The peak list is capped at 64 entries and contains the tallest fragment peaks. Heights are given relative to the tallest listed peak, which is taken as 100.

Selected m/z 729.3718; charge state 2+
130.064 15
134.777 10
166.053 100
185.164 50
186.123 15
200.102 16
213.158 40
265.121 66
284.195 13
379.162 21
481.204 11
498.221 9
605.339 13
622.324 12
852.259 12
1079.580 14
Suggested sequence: IVAQGPTNQGLNVM(+15.99)
Confidence: probable
Modified residues: oxidation on M14
Chemical formula: C61H104N18O21S
Monoisotopic mass: 1456.7344 Da
Matched intensity: 77%
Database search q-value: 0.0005
Protein's organism: Mus musculus
Precursor neutral mass: 1456.729 Da
Specificity: one end was not made by the enzyme
Stretches of unproven order: I1-V2, Q4-L11
Peak annotations: 166.05 [y(1)], 265.12 [y(2)], 379.16 [y(3)], 213.16 [b(2)], 284.20 [b(3)], 1079.58 [b(11)], 185.16 [a(2)], 200.10 [int(AQ)]

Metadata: The sample originates from Mus musculus. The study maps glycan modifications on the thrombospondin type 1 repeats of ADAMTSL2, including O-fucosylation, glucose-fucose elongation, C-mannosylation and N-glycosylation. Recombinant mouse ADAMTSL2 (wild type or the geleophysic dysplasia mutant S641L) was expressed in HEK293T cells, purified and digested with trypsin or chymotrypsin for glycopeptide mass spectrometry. Digestion was done with chymotrypsin. Run on Q Exactive, fragmented with HCD.